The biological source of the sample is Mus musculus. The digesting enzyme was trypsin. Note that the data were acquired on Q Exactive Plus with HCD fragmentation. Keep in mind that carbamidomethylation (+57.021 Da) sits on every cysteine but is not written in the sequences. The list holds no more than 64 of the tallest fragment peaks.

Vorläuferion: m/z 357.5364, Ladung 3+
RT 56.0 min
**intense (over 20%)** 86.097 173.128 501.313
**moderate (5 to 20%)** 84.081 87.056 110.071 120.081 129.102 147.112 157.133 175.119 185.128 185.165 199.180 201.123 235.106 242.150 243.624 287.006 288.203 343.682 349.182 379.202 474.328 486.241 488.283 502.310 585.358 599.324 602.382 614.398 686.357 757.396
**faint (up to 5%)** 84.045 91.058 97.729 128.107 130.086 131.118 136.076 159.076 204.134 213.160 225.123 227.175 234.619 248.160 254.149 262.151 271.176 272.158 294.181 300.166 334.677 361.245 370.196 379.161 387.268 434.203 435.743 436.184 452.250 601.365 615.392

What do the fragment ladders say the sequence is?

From precursor m/z 357.5364 and charge 3+, the neutral mass comes to 1069.587 Da.

y series read C-terminus first; origin at water plus a proton (19.018):
y1 175.119: +156.101 = R
y2 262.151: +87.032 = S
y3 349.182: +87.031 = S
y4 486.241: +137.059 = H
y5 599.324: +113.083 = L/I
y6 686.357: +87.033 = S
y7 757.396: +71.039 = A
Going from the last y ion to the whole peptide (MH+): 313.20 = a gap, left open

b series, reading in from the N-terminus, initial value a proton (1.007):
b2 201.123: +200.116 = a gap that could be L/I + S, or T + V
b(n) 585.358: +384.235 = a gap, left open

b 201.123 plus y 757.396 differs from the neutral mass plus two protons by 113.08 = L/I

What the steps support is (200.116 Da)LASLHSSR; they leave the rest open. L stands for leucine or isoleucine, which have the same mass.

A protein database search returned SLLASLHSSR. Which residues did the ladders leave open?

The gap of 200.116 is SL, calculated 200.116.
Total: 1069.588 Da calculated, 1069.587 Da from the precursor.

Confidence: 99%
What each peak is: immonium L/I (86.097) | immonium H (110.071) | LA-CO internal (157.133) | AS internal (159.076) | a2 (173.128) | y1 (175.119) | LA internal (185.128) | LL-CO internal (199.180) | b2 (201.123) | LL internal (227.175) | y4-H2O++ (234.619) | y4++ (243.624) | LAS-H2O internal (254.149) | y2 (262.151) | LAS internal (272.158) | y5++ (300.166) | y6-H2O++ (334.677) | y6++ (343.682) | y3 (349.182) | y7-H2O++ (370.196) | y7++ (379.202) | y8++ (435.743) | y4 (486.241) | b6 (585.358) | y5 (599.324) | y6 (686.357) | y7 (757.396)